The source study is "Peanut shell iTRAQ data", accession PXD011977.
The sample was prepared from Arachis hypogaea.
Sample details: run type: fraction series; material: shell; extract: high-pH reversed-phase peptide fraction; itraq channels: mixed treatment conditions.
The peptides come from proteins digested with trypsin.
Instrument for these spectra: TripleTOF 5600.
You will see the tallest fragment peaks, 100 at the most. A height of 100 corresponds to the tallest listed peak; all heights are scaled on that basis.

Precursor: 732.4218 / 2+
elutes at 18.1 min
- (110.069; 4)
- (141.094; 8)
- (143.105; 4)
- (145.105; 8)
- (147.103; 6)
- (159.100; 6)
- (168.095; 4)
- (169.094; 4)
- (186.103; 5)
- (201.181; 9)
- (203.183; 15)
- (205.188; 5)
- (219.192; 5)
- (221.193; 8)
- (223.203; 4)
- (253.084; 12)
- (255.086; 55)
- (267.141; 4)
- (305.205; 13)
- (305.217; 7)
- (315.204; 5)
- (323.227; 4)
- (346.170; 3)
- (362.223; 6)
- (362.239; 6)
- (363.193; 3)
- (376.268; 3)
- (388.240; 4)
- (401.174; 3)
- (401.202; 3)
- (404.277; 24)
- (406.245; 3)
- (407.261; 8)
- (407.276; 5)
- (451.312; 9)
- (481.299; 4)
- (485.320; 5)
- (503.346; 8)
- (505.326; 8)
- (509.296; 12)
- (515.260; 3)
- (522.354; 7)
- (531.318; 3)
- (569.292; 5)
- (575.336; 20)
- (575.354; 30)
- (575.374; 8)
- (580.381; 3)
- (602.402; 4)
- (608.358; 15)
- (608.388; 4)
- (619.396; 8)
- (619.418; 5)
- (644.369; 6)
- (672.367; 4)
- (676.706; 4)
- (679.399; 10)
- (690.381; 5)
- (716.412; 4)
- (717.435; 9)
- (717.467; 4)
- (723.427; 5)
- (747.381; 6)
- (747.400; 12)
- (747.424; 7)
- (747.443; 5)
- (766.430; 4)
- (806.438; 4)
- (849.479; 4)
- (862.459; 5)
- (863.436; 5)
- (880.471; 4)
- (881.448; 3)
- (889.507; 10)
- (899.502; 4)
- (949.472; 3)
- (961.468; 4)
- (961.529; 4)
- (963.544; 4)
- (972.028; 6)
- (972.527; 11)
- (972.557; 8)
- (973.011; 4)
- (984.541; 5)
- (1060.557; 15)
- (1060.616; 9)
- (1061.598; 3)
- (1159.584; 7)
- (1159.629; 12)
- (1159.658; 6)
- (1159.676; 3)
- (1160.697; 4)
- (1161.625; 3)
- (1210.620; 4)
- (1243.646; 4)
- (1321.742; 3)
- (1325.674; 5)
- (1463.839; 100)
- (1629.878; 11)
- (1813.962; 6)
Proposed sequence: (+304.21)-VVVDGN(+0.98)LVTSR
Probability: 0.98
PTMs: an iTRAQ 8-plex tag on the N-terminus and deamidation on N6
Elemental formula: C56[13C]7H110N17[15N]O21
Calculated monoisotopic mass: 1462.8298 Da
Precursor mass error: -0.5 ppm
Cleavages seen: 6 of 10
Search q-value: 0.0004
Neutral mass: 1462.829 Da
Fragment matches:
  363.193 y3 +TSR
  575.354 y5 +LV
  690.381 y6 +N(+0.98)
  747.400 y7 +G
  1060.557 y10 +VVD
  404.277 b1 +(+304.21)-V
  503.346 b2 +V
  717.435 b4 +VD
  889.507 b6 +GN(+0.98)
  346.170 y3-NH3
  672.367 y6-H2O
  723.427 p-H2O^2+